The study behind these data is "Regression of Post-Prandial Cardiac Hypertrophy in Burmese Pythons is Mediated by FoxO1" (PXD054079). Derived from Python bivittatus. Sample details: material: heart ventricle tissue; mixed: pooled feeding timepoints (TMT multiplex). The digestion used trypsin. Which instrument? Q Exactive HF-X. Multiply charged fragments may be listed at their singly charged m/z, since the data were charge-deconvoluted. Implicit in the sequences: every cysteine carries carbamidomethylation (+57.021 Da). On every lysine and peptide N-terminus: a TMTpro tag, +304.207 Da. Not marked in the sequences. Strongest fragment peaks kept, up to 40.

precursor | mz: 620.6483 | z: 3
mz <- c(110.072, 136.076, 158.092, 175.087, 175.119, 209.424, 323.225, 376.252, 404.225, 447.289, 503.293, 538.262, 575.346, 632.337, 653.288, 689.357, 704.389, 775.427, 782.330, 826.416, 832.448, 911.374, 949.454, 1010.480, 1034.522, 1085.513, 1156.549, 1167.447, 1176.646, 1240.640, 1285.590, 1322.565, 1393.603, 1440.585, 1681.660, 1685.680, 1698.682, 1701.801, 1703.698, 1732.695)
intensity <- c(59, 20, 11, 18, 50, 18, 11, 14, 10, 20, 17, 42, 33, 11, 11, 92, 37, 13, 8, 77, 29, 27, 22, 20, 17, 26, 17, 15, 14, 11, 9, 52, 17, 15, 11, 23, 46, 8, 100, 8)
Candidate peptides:
1. AAQEAGW[+15.9949]HGEVAGTR (prob. 90%)
Calculated mass: 1858.9247 Da; Matched intensity: 53%; Cleavages seen: 12 of 14; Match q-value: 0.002; Neutral mass: 1858.923 Da; Order not fixed by the main ion series: A12-T14
Peak labels: 175.119 [y1] | 404.225 [y4] | 503.293 [y5] | 632.337 [y6] | 689.357 [y7] | 826.416 [y8] | 1085.513 [y10] | 1156.549 [y11] | 1285.590 [y12] | 376.252 [b1] | 447.289 [b2] | 575.346 [b3] | 704.389 [b4] | 775.427 [b5] | 832.448 [b6] | 1034.522 [b7] | 158.092 [y1-NH3] | 1010.480 [y9-H2O] | 110.072 [H immonium]